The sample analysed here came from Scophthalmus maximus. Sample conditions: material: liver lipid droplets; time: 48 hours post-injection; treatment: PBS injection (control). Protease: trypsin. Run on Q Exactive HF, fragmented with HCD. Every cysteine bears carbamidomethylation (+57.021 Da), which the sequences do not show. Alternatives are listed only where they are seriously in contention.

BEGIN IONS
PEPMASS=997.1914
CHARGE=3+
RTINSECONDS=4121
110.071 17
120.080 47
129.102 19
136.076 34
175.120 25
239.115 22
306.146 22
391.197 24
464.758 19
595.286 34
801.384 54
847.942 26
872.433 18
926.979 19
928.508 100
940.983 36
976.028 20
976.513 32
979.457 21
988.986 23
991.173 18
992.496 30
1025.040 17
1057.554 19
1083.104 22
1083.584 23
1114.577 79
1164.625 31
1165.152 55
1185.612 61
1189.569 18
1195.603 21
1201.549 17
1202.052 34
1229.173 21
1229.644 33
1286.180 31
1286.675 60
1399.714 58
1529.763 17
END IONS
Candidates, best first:
1. GFTLNEYTIRPVGVTGVAGEPLLVDSER (0.90)
Theoretical neutral mass: 2988.5557 Da
Cleavages seen: 13 of 27
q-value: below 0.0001
Measured neutral mass: 2988.552 Da
Fragment annotation: 175.12 (y1), 391.20 (y3), 928.51 (y8), 464.76 (y8++), 1057.55 (y9), 1114.58 (y10), 1185.61 (y11), 976.03 (y19++), 1083.10 (y21++), 1164.63 (y22++), 1229.17 (y23++), 1286.18 (y24++), 306.15 (b3), 1195.60 (b10), 1399.71 (b27-NH3++), 991.17 (parent-H2O+++), 120.08 (Imm-F), 136.08 (Imm-Y), 1286.68 (y24++ M+1)